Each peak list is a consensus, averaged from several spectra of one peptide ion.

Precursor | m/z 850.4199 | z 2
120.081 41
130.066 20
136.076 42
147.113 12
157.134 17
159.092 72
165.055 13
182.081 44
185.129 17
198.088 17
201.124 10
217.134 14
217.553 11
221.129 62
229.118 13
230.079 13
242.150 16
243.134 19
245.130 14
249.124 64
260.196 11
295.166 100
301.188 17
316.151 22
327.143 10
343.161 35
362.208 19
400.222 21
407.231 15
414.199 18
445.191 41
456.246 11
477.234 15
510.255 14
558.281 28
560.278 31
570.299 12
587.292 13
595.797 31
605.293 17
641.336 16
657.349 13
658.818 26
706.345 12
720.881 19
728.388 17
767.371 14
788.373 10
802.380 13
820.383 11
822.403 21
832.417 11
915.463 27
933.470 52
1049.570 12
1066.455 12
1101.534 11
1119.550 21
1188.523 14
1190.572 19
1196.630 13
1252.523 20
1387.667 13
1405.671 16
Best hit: TFLDQTGGLWASGALY 0.99
Formula: C79H114N18O24
Intensity explained: 54%
Order not fixed by the main ion series: T1-F2, S12-A14
Peaks accounted for:
182.08,y1
295.17,y2
510.26,y5
767.37,y7
249.12,b2
362.21,b3
477.23,b4
605.29,b5
706.35,b6
820.38,b8
933.47,b9
1119.55,b10
1190.57,b11
1405.67,b14
802.38,b8-H2O
915.46,b9-H2O
1101.53,b10-H2O
1387.67,b14-H2O
221.13,a2
157.13,int AL-CO
185.13,int AL
201.12,int LD-CO
229.12,int LD
242.15,int GAL
120.08,imm F
136.08,imm Y
159.09,imm W

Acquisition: The sample originates from Escherichia coli. The method of fragmentation was HCD.